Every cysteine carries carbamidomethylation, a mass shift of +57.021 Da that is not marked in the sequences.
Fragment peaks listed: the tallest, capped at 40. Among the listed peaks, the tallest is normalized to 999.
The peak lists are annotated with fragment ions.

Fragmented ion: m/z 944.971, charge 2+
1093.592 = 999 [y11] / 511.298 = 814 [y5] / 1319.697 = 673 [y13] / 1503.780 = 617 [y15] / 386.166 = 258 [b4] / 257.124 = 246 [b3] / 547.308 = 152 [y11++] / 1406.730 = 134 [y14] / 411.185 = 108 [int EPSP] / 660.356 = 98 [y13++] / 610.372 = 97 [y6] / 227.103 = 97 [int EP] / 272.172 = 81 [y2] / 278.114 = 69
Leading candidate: AGQEPSPEPGTEVVPAAPR
Certainty: high
Not ruled out: none in contention
Modified residues: none | Theoretical neutral mass: 1887.9327 Da | Explained intensity: 98% | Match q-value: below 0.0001 | Observed mass: 1887.927 Da

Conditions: Organisms in this study: Macaca mulatta and Rattus norvegicus. Recorded for this sample: material: dorsolateral prefrontal cortex; time: 19.5 years of age; age group: aged, low tau phosphorylation; extract: heat-stable fraction, total lysate (unenriched). Cleaved with trypsin. Mass spectrometer: Q Exactive.